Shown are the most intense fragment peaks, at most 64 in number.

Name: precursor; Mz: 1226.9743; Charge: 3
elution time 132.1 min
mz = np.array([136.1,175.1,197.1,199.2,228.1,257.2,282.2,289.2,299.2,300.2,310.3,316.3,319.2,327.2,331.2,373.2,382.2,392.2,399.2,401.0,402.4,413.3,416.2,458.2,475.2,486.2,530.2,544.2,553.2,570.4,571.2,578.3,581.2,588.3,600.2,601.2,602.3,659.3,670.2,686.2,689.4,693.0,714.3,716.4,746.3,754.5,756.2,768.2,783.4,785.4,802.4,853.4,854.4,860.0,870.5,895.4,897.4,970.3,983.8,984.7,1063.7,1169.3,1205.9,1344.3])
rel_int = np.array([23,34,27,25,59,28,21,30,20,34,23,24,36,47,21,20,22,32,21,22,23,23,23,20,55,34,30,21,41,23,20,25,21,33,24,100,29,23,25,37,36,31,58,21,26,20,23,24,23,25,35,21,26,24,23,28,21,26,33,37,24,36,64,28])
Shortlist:
* VRDDDIPGLVM(+15.99)DGVVDLGIIGENVLEEELLNRR	strong
Chemical formula: C157H264N44O55S | Calculated mass: 3677.8934 Da | Share of listed intensity explained: 26% | Backbone bonds with an ion: 9 of 32 | Stretches of unproven order: V1-D4, P7-D12, G13-D16, L17-E22, N23-E27, E28-N31
Ion assignments:
  175.1 y(1)
  228.1 a(2)
  331.2 y(2)
  401.0 y(6)^2
  458.2 a(4)
  486.2 b(4)
  601.2 b(5)
  602.3 b(5) 13C
  693.0 y(11)^2
  714.3 b(6)
  783.4 y(6)-17 or a(7)
  983.8 y(17)^2
  1169.3 y(21)^2

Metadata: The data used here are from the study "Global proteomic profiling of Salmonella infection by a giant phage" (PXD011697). The analysed material came from Salmonella phage SPN3US. Sample details: material: cells; medium: M9CA medium with glucose. Digest: trypsin. Instrument used: Orbitrap Fusion Lumos. Low-resolution MS/MS; allow 0.5 m/z on fragment masses.